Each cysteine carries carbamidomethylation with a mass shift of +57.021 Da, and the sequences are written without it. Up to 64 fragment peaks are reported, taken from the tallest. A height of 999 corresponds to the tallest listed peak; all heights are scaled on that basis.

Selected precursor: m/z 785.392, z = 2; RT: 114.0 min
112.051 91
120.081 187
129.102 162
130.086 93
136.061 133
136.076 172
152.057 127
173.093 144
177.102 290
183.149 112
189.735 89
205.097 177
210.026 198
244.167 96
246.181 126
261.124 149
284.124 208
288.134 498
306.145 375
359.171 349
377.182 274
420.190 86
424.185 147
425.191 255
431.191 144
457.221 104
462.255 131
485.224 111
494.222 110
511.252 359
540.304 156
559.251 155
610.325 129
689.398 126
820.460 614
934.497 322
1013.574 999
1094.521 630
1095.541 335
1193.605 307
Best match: GFTAVCNPLVNSYK
Probability correct: 99%
Formula: C70H108N18O21S
Share of listed intensity explained: 56%
Cleavages seen: 8 of 13
Neutral mass: 1568.769 Da
Identified fragments:
112.051 91 unknown
120.081 187 F immonium
129.102 162 y1-H2O
130.086 93 y1-NH3
136.061 133 unknown
136.076 172 Y immonium
152.057 127 unknown
173.093 144 internal-TA
177.102 290 a2
183.149 112 unknown
189.735 89 unknown
205.097 177 b2
210.026 198 unknown
244.167 96 unknown
246.181 126 unknown
261.124 149 unknown
284.124 208 unknown
288.134 498 b3-H2O
306.145 375 b3
359.171 349 b4-H2O
377.182 274 b4
420.190 86 unknown
424.185 147 unknown
425.191 255 unknown
431.191 144 unknown
457.221 104 unknown
462.255 131 unknown
485.224 111 unknown
494.222 110 y4-NH3
511.252 359 y4
540.304 156 unknown
559.251 155 unknown
610.325 129 y5
689.398 126 unknown
820.460 614 y7
934.497 322 y8
1013.574 999 unknown
1094.521 630 y9
1095.541 335 unknown
1193.605 307 y10

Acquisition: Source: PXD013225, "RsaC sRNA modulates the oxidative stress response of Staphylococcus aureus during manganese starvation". Taxonomy: Staphylococcus aureus. Experimental condition: material: cytoplasmic proteins; method: label-free nanoLC-MS/MS. enzyme=trypsin.